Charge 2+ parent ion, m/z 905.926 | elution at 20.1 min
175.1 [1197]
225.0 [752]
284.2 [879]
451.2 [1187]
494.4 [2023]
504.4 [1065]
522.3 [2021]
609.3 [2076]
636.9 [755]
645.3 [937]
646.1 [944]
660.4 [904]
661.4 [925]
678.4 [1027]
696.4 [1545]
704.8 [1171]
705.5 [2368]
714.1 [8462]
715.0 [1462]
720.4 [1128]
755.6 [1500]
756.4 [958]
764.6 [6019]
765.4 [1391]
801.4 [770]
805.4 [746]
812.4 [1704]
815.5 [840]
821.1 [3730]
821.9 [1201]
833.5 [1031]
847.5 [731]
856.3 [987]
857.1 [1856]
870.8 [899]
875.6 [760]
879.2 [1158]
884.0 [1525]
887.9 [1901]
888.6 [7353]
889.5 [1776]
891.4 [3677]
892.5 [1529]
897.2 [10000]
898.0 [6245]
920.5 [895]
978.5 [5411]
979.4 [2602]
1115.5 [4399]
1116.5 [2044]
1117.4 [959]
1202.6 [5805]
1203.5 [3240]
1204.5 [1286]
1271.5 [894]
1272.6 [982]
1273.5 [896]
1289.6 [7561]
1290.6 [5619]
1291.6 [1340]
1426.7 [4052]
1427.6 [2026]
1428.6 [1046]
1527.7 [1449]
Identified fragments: 175.1 [y1] | 284.2 [b3] | 494.4 [a5] | 504.4 [b5-H2O] | 522.3 [b5] | 609.3 [b6] | 645.3 [y12++] | 678.4 [b7-H2O] | 696.4 [b7] | 704.8 [y13-H2O++] | 714.1 [y13++] | 720.4 [y6] | 764.6 [y14++] | 805.4 [a8] | 815.5 [b8-H2O] | 821.1 [y15++] | 833.5 [b8] | 847.5 [y16-H2O++] | 891.4 [y8] | 892.5 [y8 iso1] | 897.2 [p-H2O++] | 920.5 [b9] | 978.5 [y9] | 979.4 [y9 iso1] | 1115.5 [y10] | 1116.5 [y10 iso1] | 1202.6 [y11] | 1203.5 [y11 iso1] | 1271.5 [y12-H2O] | 1272.6 [y12-NH3] | 1273.5 [y12-NH3 iso1] | 1289.6 [y12] | 1290.6 [y12 iso1] | 1426.7 [y13] | 1427.6 [y13 iso1] | 1527.7 [y14]
Possible sequences:
1) VALTHSSHSGNSTNNER (confident, 99%)
Chemical formula: C71H115N27O29
Monoisotopic mass: 1809.8354 Da
Share of listed intensity explained: 68%
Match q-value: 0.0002
Measured neutral mass: 1809.837 Da
Order not shown by the fragments: V1-A2, G10-N11, S12-E16

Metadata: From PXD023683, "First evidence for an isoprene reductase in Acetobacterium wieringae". Sample conditions: organism: enrichment culture (Acetobacterium wieringae and Comamonas sp.); material: cells; medium: H2/bicarbonate minimal medium; treatment: no isoprene; time: 10 days. Protease for the digest: trypsin. The instrument in this experiment was Orbitrap Fusion Lumos; ions were fragmented by HCD. Fragment tolerance: 0.5 m/z.